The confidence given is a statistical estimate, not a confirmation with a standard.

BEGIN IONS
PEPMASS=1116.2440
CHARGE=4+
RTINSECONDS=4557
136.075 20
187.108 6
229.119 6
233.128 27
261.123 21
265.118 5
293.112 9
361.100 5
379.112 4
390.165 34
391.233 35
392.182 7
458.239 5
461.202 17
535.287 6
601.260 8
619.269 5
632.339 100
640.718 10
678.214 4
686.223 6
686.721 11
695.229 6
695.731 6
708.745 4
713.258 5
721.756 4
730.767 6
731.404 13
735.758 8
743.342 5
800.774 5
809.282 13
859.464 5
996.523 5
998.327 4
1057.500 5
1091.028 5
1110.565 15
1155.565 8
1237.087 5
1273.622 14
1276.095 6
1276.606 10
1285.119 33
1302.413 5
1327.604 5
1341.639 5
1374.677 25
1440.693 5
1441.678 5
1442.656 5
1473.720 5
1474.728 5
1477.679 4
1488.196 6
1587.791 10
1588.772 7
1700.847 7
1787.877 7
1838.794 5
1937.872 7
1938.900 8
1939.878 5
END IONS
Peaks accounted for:
391.23,y3+ +PFK
535.29,y5+ +GS
632.34,y6+ +P
731.40,y7+ +V
859.46,y8+ +Q
996.52,y9+ +H
1110.57,y11+ +GG
1273.62,y12+ +Y
1374.68,y13+ +T
1587.79,y15+ +NV
1700.85,y16+ +L
1787.88,y17+ +S
1285.12,y24++
1341.64,y25++ +I
379.11,b3+ +MSC[Carbamidomethyl]
998.33,b8+
1302.41,b11+ +GSC[Carbamidomethyl]
695.23,b12++ +S
809.28,b14++ +VE
1276.10,y24-H2O++
1276.61,y24-NH3++
361.10,b3-H2O+
686.22,b12-H2O++
686.72,b12-NH3++
735.76,b13-H2O++
800.77,b14-NH3++
187.11,SV internal
229.12,VE internal
233.13,PY-CO internal
261.12,PY internal
265.12,TY internal
293.11,EY internal
390.17,PYE internal
392.18,VEY internal
461.20,PYEA internal
619.27,PYEAGT internal
136.08,imm. Y
695.73,b12++ isotope
Possible peptides:
* MSC[Carbamidomethyl]M[Oxidation]DNKDGSC[Carbamidomethyl]SVEYIPYEAGTYSLNVTYGGHQVPGSPFK, probability 95%
Mods: carbamidomethylation on C3, oxidation on M4 and carbamidomethylation on C11; Molecular formula: C192H285N49O66S4; Monoisotopic mass: 4460.9334 Da; Matched intensity: 78%; Bonds covered: 19 of 39; Protein: Filamin-A (FLNA, P21333); Residues: 1400-1439; Organism: Homo sapiens; Measured neutral mass: 4460.947 Da; Stretches of unproven order: M1-C3, M4-D8, G9-C11, V13-E14, P17-Y23, N26-V27, G36-S37, P38-K40

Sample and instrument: Sampled organism(s): Homo sapiens. Experimental condition: clinical group: histologically normal; time: adult; material: gallbladder; extract: basic reversed-phase peptide fractionation; method: basic reversed-phase fractionation, LTQ Orbitrap Elite; fraction: 17. Enzyme used for proteolysis: trypsin. These are HCD spectra.